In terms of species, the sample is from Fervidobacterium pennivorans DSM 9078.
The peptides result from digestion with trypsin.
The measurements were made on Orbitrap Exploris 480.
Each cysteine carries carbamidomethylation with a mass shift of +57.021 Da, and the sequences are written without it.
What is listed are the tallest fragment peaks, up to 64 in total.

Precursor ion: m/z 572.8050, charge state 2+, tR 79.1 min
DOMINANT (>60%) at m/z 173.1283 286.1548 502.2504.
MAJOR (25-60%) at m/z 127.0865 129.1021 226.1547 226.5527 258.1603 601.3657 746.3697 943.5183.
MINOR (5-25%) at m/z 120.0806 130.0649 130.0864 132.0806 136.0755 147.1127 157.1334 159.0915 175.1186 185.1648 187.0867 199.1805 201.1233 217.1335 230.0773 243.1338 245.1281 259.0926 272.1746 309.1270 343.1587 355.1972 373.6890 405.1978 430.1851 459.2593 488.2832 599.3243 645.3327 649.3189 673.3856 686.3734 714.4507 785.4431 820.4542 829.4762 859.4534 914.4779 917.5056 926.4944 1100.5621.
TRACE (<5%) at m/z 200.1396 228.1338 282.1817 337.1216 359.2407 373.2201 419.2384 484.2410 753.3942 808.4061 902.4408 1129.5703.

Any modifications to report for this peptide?
The answer is no.

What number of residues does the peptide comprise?
Residue count: 9.

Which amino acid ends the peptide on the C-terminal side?
Glutamate, symbol E.

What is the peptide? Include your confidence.
VWLPFPKEE
Probability: 99%

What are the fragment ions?
120.0806 (imm(F)), 159.0915 (imm(W)), 258.1603 (a2), 259.0926 (y2-H2O), 286.1548 (b2), 355.1972 (int. PKE), 373.2201 (int. FPK), 373.6890 (y6 2+), 405.1978 (y3), 484.2410 (y4-H2O), 502.2504 (y4), 649.3189 (y5), 746.3697 (y6), 859.4534 (y7)

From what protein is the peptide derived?
Transglutaminase-like enzyme, predicted cysteine protease (Ferpe_2004, H9UEV9), residues 172 to 180.

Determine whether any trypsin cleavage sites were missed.
1: after K7.